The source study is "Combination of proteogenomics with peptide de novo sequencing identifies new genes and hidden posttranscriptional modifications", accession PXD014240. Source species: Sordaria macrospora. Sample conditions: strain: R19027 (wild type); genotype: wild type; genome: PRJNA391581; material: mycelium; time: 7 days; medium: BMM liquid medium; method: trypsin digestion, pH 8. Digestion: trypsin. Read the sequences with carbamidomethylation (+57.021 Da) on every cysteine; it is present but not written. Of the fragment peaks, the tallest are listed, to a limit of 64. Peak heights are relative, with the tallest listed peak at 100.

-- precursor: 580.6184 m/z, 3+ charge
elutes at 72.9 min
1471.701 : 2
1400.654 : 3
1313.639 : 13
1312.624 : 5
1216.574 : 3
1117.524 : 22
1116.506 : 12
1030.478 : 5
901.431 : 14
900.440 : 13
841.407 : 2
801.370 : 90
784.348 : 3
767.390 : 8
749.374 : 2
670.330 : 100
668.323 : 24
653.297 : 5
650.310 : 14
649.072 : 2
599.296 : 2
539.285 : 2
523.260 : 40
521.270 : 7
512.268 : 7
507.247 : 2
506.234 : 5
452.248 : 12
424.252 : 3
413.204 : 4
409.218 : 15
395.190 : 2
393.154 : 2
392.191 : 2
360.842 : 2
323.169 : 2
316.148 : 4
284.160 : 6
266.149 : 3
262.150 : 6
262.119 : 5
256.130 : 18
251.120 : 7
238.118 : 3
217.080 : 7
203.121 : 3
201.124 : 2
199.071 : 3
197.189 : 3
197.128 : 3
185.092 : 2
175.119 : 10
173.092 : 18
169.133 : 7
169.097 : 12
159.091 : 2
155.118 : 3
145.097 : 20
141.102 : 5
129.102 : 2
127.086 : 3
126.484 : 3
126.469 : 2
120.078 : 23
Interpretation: ATPASPVSEVMFNFSR - almost certain
Chemical formula: C77H118N20O24S | Theoretical neutral mass: 1738.8349 Da | Error: -0.9 ppm | Bonds covered: 10 of 15 | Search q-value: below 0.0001 | Protein: Cystathionine beta-synthase (SMACR_09602, A0A8S8ZJL7) | Position in protein: 438-453 | Protein's organism: Sordaria macrospora | Precursor neutral mass: 1738.833 Da
Marked peaks: {"imm F": 120.078, "internal PA-CO": 141.102, "a2": 145.097, "internal PA": 169.097, "internal PV-CO": 169.133, "b2": 173.092, "y1": 175.119, "internal SP": 185.092, "internal PV": 197.128, "internal SE-H2O": 199.071, "internal SE": 217.080, "internal PAS-H2O": 238.118, "internal PAS": 256.130, "internal FN": 262.119, "y2": 262.150, "internal SPV-H2O": 266.149, "internal SPV": 284.160, "internal VSE": 316.148, "b4-H2O": 323.169, "y3-NH3": 392.191, "y3": 409.218, "internal PVSE": 413.204, "internal PASPV": 452.248, "y4-NH3": 506.234, "b6-H2O": 507.247, "internal PVSEV": 512.268, "y4": 523.260, "internal PASPVS": 539.285, "y10-H2O^2": 599.296, "y5-NH3": 653.297, "y5": 670.330, "y6-NH3": 784.348, "y6": 801.370, "y7": 900.440, "y9": 1116.506, "y11": 1312.624}